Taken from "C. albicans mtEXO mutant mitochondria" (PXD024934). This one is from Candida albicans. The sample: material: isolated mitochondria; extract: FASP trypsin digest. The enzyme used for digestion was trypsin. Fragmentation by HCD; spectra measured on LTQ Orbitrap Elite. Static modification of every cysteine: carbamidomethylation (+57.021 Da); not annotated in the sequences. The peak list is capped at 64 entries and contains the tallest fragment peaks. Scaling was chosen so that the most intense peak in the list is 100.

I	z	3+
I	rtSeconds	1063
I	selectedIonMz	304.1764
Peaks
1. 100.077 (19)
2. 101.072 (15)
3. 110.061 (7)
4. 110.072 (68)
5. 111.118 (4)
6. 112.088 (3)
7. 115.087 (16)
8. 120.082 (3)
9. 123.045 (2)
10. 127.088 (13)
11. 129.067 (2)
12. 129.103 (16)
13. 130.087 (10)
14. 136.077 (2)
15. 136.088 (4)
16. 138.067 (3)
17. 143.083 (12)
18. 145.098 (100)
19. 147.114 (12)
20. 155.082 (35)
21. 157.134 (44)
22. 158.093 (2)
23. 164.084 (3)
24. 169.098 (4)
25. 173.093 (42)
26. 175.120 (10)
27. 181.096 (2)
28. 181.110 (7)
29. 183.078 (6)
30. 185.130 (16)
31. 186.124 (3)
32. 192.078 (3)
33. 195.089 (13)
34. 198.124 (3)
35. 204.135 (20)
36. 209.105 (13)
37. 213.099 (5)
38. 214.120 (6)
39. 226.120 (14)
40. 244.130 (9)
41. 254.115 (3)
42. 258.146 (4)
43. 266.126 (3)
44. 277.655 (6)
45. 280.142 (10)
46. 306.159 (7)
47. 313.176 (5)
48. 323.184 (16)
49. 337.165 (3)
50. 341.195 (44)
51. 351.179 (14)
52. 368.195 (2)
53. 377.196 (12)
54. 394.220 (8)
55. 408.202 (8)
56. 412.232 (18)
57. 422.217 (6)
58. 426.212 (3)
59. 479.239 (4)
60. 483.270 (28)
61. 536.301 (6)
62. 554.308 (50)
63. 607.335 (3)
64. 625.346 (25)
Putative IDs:
1) LATAAAAHGK [0.99]
Calculated monoisotopic mass: 909.5032 Da; Intensity explained: 80%; Bond coverage: 8 of 9; Protein match: ATP synthase subunit beta (ATP2, A0A1D8PKZ9); Position in protein: 29-38; Neutral mass: 909.507 Da
Annotation:
145.098,int(AT-CO)
110.072,Imm-H
554.308,y6
157.134,a2
341.195,y3
173.093,int(AT)
155.082,int(AT-H2O)
483.270,y5
625.346,y7
204.135,y2
412.232,y4
323.184,y3-H2O
115.087,int(AA-CO)
185.130,b2
129.103,y1-H2O
351.179,int(AAAH)
226.120,int(ATA-H2O)
209.105,int(AH)
195.089,int(HG)
143.083,int(AA)
147.114,y1
280.142,int(AAH)
130.087,y1-NH3
244.130,int(ATA)
394.220,y4-H2O
181.110,int(AH-CO)
277.655,y6²⁺
214.120,int(AAA)
313.176,y7²⁺
337.165,int(AAHG)
266.126,int(AHG)
186.124,y2-H2O